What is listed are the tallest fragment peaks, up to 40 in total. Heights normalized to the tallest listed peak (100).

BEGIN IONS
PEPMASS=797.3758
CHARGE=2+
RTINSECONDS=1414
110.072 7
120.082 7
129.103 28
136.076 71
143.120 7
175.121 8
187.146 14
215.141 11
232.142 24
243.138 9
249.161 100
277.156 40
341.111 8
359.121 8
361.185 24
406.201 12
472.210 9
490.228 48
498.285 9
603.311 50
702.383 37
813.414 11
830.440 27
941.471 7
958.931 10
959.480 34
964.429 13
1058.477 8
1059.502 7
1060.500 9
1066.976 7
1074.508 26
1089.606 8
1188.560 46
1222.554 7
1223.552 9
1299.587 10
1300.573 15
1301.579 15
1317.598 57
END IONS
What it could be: {"YLENDEQVIEEGR": "very strong, 99%"}
Mods: none | Formula: C67H104N18O27 | Cleavages seen: 11 of 12 | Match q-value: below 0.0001 | Protein match: Ferrous iron transport protein B (feoB, A0A4P6HNW3) | Precursor neutral mass: 1592.737 Da
Assignments:
- 136.076: Y immonium
- 175.121: y1
- 215.141: internal LE-CO
- 232.142: y2
- 243.138: internal LE
- 249.161: a2
- 277.156: b2
- 341.111: internal END-H2O
- 359.121: internal END
- 361.185: y3
- 406.201: b3
- 472.210: internal LEND
- 490.228: y4
- 603.311: y5
- 702.383: y6
- 813.414: y7-NH3
- 830.440: y7
- 941.471: y8-H2O
- 959.480: y8
- 1074.508: y9
- 1188.560: y10
- 1299.587: y11-H2O
- 1300.573: y11-NH3
- 1301.579: y11-NH3 13C
- 1317.598: y11

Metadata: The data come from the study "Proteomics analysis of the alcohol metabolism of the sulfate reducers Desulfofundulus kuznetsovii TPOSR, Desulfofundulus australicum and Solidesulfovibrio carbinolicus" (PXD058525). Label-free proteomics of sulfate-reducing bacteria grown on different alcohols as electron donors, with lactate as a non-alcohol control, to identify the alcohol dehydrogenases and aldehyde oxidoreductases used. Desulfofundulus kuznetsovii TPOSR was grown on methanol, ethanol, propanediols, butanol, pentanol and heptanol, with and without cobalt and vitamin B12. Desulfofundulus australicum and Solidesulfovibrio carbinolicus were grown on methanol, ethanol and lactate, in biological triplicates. Recorded for this sample: material: cells; genotype: wild type; treatment: electron donor: methanol; dose: 20 mM; medium: sulfate basal medium with cobalt and vitamin B12; time: mid-exponential phase. Protease used: trypsin. Instrument used: Orbitrap Exploris 480. Fragmentation used: HCD.